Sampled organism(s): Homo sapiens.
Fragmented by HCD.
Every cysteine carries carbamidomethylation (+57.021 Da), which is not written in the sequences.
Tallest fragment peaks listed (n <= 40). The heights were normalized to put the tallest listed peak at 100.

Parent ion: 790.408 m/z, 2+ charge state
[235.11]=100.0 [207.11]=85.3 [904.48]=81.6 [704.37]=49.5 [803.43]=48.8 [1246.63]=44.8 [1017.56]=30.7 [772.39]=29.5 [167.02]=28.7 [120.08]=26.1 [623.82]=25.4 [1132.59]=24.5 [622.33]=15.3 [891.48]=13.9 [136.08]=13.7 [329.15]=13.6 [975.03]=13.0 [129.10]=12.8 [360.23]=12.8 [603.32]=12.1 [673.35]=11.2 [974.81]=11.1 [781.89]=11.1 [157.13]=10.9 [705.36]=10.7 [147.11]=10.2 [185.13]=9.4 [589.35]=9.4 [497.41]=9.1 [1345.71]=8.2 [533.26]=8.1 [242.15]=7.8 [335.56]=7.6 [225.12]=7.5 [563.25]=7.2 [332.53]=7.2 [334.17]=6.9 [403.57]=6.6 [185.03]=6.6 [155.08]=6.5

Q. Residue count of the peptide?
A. Its length is 14 residues.

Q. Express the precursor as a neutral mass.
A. Using (m/z − 1.00728) × 2, the mass is 1578.801 Da.

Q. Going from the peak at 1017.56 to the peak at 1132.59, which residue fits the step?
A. The gap comes to 115.03. The residue that fits is aspartate (D), residue mass 115.03.

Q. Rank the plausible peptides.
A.
1. SFVNDLTVTQDGRK | 99%

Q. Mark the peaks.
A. 120.08 F immonium, 129.10 y1-H2O, 147.11 y1, 207.11 a2, 235.11 b2, 329.15 int(VND), 334.17 b3, 360.23 y3, 563.25 b5, 603.32 y5, 623.82 y11^2, 673.35 y12^2, 704.37 y6, 781.89 precursor-NH3^2, 803.43 y7, 904.48 y8, 1017.56 y9, 1132.59 y10, 1246.63 y11, 1345.71 y12

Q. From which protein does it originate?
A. Adipocyte plasma membrane-associated protein (APMAP, Q9HDC9), residues 198 to 211.

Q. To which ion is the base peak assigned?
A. The ion observed at m/z 235.11 is b2. It represents the first 2 residues (SF), charge 1+.

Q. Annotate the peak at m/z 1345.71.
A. The m/z 1345.71 peak is y12, meaning the last 12 residues (VNDLTVTQDGRK), charge 1+.